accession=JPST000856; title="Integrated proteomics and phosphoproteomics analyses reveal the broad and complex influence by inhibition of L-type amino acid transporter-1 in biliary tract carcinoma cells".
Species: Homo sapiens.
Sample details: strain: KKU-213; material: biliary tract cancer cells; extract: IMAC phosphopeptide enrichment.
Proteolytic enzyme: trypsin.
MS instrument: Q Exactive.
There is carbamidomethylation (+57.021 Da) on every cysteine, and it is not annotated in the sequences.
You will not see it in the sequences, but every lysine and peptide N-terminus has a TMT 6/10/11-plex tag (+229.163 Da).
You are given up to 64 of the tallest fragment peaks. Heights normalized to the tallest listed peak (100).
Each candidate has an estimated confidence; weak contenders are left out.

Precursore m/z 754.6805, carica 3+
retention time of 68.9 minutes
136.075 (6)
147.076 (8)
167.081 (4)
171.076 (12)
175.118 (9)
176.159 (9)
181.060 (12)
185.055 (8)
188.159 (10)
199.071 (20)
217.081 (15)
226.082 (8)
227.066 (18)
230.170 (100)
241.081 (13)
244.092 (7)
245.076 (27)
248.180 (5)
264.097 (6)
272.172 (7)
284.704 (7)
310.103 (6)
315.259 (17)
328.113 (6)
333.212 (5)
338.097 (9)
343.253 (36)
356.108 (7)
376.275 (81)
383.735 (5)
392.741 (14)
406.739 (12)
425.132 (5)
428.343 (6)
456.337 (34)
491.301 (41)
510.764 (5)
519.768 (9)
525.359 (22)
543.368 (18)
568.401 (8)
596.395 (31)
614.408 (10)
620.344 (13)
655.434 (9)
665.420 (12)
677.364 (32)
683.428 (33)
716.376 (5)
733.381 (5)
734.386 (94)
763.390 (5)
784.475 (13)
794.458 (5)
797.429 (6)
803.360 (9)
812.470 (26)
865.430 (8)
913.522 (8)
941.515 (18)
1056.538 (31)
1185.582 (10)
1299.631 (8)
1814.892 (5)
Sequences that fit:
#1 LLSAS(ph)EEDENMGGEDK, probability 95%
Mods: phosphorylation on S5
Chemical formula: C84[13C]8H151N20[15N]2O39PS
Mass error: +0.9 ppm
Backbone bonds with an ion: 10 of 15
Protein: Bromodomain and WD repeat-containing protein 3 (BRWD3, Q6RI45)
Residues: 1575-1590
Residues the ladder does not order: S5-N10
Fragment annotation: internal ED-CO at 217.081, internal EN-H2O at 226.082, internal ED-H2O at 227.066, cleaved tag at 230.170, internal EN at 244.092, internal ED at 245.076, a1 at 315.259, b1 at 343.253, y1 at 376.275, a2 at 428.343, b2 at 456.337, y2 at 491.301, b3-H2O at 525.359, b3 at 543.368, b4-H2O at 596.395, b4 at 614.408, y3 at 620.344, y4 at 677.364, b5-H3PO4 at 683.428, y5-H2O at 716.376, y5 at 734.386, b5-H2O at 763.390, b6-H3PO4 at 812.470, y6 at 865.430, b7-H3PO4 at 941.515, b8-H3PO4 at 1056.538, b9-H3PO4 at 1185.582, b10-H3PO4 at 1299.631